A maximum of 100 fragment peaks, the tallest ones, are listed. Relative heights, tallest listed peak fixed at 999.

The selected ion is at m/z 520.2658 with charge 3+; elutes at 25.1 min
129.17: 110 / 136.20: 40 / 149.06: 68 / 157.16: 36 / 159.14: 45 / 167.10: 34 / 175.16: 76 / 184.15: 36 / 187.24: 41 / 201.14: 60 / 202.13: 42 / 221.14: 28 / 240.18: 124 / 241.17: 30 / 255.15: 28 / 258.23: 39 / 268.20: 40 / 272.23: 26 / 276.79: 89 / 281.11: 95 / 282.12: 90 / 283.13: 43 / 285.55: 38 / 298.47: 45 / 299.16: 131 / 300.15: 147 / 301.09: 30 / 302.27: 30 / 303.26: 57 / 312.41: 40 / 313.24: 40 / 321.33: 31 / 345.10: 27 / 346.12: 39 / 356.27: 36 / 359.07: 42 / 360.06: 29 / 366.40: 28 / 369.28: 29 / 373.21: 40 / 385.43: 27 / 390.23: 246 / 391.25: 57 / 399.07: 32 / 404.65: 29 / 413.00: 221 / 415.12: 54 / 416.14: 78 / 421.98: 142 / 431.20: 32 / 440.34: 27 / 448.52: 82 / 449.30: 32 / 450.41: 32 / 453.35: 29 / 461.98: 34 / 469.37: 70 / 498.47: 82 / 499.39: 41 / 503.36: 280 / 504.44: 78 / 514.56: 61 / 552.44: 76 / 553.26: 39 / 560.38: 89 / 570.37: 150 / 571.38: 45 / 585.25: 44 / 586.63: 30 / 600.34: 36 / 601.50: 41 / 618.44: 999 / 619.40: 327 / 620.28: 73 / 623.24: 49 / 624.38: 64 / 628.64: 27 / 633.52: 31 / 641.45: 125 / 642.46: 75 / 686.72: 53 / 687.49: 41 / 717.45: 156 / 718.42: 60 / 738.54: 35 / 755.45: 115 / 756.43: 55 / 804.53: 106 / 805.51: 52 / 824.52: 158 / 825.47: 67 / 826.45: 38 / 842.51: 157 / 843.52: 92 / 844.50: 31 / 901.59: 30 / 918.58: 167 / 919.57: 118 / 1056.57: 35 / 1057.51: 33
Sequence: KEPNTANSVDISQR
Probability: 99%
Modified residues: none | Elemental formula: C63H107N21O25 | Calculated mass: 1557.7747 Da | Mass error: +0.6 ppm | Explained intensity: 57% | Backbone bonds with an ion: 11 of 13 | Neutral mass: 1557.776 Da
Annotation: 157.16 (y1-H2O), 175.16 (y1), 240.18 (b2-H2O), 258.23 (b2), 303.26 (y2), 390.23 (y3), 391.25 (y3 M+1), 413.00 (b8-H2O^2+), 421.98 (b8^2+), 469.37 (b4), 503.36 (y4), 504.44 (y4 M+1), 570.37 (b5), 571.38 (b5 M+1), 618.44 (y5), 619.40 (y5 M+1), 624.38 (b6-NH3), 641.45 (b6), 717.45 (y6), 718.42 (y6 M+1), 755.45 (b7), 756.43 (b7 M+1), 804.53 (y7), 805.51 (y7 M+1), 824.52 (b8-H2O), 842.51 (b8), 843.52 (b8 M+1), 918.58 (y8), 919.57 (y8 M+1), 1056.57 (b10)

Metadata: The digesting enzyme was trypsin. Fragmentation: HCD; instrument: Orbitrap Fusion. MS2 resolution: low (0.5 m/z tolerance).